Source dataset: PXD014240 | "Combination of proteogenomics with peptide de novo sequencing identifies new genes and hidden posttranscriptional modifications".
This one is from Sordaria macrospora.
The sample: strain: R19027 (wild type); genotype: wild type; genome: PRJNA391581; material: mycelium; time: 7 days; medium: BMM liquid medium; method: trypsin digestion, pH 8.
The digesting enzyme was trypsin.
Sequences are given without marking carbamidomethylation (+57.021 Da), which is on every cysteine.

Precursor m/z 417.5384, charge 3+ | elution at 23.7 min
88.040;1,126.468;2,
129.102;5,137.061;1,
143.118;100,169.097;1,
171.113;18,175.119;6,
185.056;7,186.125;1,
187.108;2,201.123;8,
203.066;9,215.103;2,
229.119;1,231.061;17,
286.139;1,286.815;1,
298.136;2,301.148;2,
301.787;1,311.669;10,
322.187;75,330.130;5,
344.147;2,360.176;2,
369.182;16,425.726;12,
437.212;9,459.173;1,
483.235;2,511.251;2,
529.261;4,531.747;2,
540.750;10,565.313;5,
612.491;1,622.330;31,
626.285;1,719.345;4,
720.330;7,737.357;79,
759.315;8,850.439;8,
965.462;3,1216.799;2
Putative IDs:
  AVDDLN(+0.98)GKDFR (99%)
Modifications: deamidation on N6; Elemental formula: C53H83N15O20; Precursor error: -0.4 ppm; Matched intensity: 92%; Protein: Polyadenylate-binding protein (SMACR_03445, A0A8S8ZXM2); Position in protein: 298-308; Measured neutral mass: 1249.593 Da; Residues the ladder does not order: A1-V2
Peak identities: 88.04 -> imm. D | 143.12 -> a2 | 171.11 -> b2 | 175.12 -> y1 | 186.13 -> internal-GK | 187.11 -> internal-VD-CO | 201.12 -> internal-DL-CO | 203.07 -> internal-DD-CO | 215.10 -> internal-VD | 229.12 -> internal-DL | 231.06 -> internal-DD | 286.14 -> b3 | 301.15 -> internal-N(+0.98)GK | 311.67 -> y5 2+ | 322.19 -> y2 | 330.13 -> internal-VDD | 344.15 -> internal-DDL | 360.18 -> y6-H2O 2+ | 369.18 -> y6 2+ | 425.73 -> y7 2+ | 437.21 -> y3 | 459.17 -> internal-DDLN(+0.98) | 483.24 -> y8 2+ | 531.75 -> y9-H2O 2+ | 540.75 -> y9 2+ | 565.31 -> y4 | 622.33 -> y5 | 719.35 -> y6-H2O | 720.33 -> y6-NH3 | 737.36 -> y6 | 850.44 -> y7 | 965.46 -> y8